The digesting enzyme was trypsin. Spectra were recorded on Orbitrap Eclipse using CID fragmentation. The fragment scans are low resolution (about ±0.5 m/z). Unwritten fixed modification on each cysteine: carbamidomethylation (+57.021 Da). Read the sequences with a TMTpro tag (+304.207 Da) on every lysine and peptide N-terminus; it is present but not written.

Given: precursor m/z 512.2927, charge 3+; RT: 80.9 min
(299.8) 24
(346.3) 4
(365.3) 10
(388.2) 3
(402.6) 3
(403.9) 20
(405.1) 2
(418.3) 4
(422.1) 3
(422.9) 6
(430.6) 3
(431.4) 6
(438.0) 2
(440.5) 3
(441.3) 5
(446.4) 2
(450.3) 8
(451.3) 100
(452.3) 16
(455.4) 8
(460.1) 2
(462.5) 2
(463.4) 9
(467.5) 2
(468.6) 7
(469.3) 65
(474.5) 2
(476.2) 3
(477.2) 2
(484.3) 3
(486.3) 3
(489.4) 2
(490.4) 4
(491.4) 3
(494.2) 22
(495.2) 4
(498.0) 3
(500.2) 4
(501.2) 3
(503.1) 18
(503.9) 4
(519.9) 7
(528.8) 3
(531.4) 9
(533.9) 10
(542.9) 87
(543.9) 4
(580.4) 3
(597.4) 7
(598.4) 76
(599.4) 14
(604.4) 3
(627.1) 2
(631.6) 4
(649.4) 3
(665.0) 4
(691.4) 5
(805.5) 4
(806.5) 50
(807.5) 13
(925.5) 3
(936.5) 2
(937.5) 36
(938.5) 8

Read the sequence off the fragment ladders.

Neutral precursor mass: 1533.856 Da, from m/z 512.2927 at charge 3+.

b ladder, starting at 1.007 for a proton, read from the N-terminus:
b1 418.3: +417.3 = L/I with the terminal +304.21
b2 531.4: +113.1 = L/I
b3 691.4: +160.0 = C(+57.02)
b4 806.5: +115.1 = D
b5 937.5: +131.0 = M
How far from the last b ion to MH+ minus water? 579.4 = perhaps F + K(+304.21), or K(+304.21) + M(+15.99) (order unknown)

Partial sequence: LLCDM<579.4>. Any L could be I.

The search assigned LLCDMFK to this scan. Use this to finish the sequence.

FK[+304.2071] weighs 579.371, for the gap of 579.4.
Its calculated mass is 1533.854 Da, and the precursor gives 1533.856.

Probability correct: 0.99
Peak labels:
| m/z | ion |
|---|---|
| 451.3 | y1 |
| 598.4 | y2 |
| 299.8 | y2^2 |
| 365.3 | y3^2 |
| 422.9 | y4^2 |
| 503.1 | y5^2 |
| 418.3 | b1 |
| 531.4 | b2 |
| 691.4 | b3 |
| 806.5 | b4 |
| 403.9 | b4^2 |
| 937.5 | b5 |
| 469.3 | b5^2 |
| 542.9 | b6^2 |
| 580.4 | y2-H2O |
| 533.9 | b6-H2O^2 |
| 452.3 | y1 isotope |
| 599.4 | y2 isotope |
| 807.5 | b4 isotope |
| 938.5 | b5 isotope |